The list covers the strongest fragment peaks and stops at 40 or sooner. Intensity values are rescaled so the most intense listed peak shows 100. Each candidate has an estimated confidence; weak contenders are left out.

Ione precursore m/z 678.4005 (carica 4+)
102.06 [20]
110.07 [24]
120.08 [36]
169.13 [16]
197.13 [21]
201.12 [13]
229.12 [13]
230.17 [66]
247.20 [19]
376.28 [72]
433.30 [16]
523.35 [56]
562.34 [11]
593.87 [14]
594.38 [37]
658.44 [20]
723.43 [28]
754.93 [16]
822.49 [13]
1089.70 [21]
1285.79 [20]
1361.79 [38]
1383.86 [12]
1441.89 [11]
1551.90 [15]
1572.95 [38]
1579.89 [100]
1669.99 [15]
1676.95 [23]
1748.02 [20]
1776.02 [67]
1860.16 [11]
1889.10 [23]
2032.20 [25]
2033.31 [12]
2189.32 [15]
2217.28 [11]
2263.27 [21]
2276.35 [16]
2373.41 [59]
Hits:
1. K(+229.16)GPEFTK(+229.16)DFAPVIVEAFK(+229.16) [medium]
2. (+229.16)-KGPEFTK(+229.16)DFAPVIVEAFK(+229.16) [very low]
Too few site-determining ions to place the modification firmly.
Protein: Regulation of nuclear pre-mRNA domain-containing protein 1A (RPRD1A, Q96P16) | Residues: 73-90 | Taxon: Homo sapiens | Neutral mass: 2709.573 Da
Assigned peaks, taking the likeliest candidate: [(376.28, "y1"), (523.35, "y2"), (594.38, "y3"), (723.43, "y4"), (822.49, "y5"), (1361.79, "b8"), (754.93, "b9^2"), (1579.89, "b10"), (1676.95, "b11"), (1776.02, "b12"), (1889.10, "b13"), (1551.90, "a10"), (1748.02, "a12"), (169.13, "PV-CO internal"), (197.13, "PV internal"), (201.12, "VE-CO internal"), (229.12, "VE internal"), (102.06, "E immonium"), (120.08, "F immonium"), (230.17, "tag ion")]

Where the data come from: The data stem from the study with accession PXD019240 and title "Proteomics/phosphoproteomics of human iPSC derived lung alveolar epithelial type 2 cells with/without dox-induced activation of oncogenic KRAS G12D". Sample species: Homo sapiens. Experimental condition: strain: iPSC line with NKX2-1 GFP and SFTPC tdTomato reporters; material: iPSC-derived alveolar epithelial type 2 cells; genotype: doxycycline-inducible KRAS G12D in AAVS1; extract: whole proteome; tmt mix: doxycycline vs vehicle. Enzyme: trypsin. The peptides were measured on Q Exactive HF-X. Fragment m/z values are singly charged equivalents where a charge could be assigned, and as recorded otherwise.